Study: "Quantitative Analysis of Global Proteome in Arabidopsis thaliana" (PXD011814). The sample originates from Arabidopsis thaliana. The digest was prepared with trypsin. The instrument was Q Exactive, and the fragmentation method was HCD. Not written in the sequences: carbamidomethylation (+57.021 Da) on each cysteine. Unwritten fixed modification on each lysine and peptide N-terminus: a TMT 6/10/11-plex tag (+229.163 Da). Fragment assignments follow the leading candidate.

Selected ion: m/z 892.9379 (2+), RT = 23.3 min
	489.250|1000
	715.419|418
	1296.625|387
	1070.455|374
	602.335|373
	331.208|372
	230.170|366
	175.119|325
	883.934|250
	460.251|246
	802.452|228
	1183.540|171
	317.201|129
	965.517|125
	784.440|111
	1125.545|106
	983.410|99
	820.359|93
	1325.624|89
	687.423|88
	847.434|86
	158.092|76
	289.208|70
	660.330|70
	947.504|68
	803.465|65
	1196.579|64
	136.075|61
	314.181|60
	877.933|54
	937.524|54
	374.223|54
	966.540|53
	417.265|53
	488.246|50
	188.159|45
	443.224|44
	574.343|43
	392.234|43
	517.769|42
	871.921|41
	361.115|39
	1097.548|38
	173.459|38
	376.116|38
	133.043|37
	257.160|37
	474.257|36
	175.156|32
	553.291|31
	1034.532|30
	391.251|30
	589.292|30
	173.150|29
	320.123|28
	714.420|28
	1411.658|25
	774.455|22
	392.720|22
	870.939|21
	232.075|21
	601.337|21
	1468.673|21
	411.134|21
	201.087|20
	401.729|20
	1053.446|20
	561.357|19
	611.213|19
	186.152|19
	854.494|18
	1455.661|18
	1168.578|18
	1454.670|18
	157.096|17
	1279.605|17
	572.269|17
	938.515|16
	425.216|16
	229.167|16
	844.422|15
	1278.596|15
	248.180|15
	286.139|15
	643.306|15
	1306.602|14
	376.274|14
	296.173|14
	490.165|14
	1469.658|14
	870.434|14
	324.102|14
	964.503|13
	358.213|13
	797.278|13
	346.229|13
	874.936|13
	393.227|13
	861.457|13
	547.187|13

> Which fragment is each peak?
ion	m/z
y1 +R	175.119
y3 +GV	331.208
y4 +E	460.251
y5 +E	589.292
y6 +A	660.330
y7 +C	820.359
y9 +SY	1070.455
y10 +I	1183.540
y11 +L	1296.625
y12 +D	1411.658
y13 +G	1468.673
b1 +S	317.201
b2 +G	374.223
b3 +D	489.250
b4 +L	602.335
b5 +I	715.419
b6 +S	802.452
b7 +Y	965.517
b8 +C	1125.545
b9 +A	1196.579
b10 +E	1325.624
b11 +E	1454.670
y1-17	158.092
y2-17	257.160
y3-17	314.181
y4-17	443.224
y5-17	572.269
y6-17	643.306
y11-17	1279.605
b6-18	784.440
b7-18	947.504
a1	289.208
a2	346.229
a4	574.343
a5	687.423
a6	774.455
a7	937.524
a8	1097.548
precursor-18^2	883.934
internal GV	157.096
internal AE	201.087
internal CA	232.075
internal GDL	286.139
internal YC	324.102
internal CAE	361.115
internal SYC	411.134
imm C(cam)	133.043
imm Y	136.075
tag ion	230.170
b11 iso1	1455.661

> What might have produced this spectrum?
{"SGDLISYCAEEGVR": "very high"}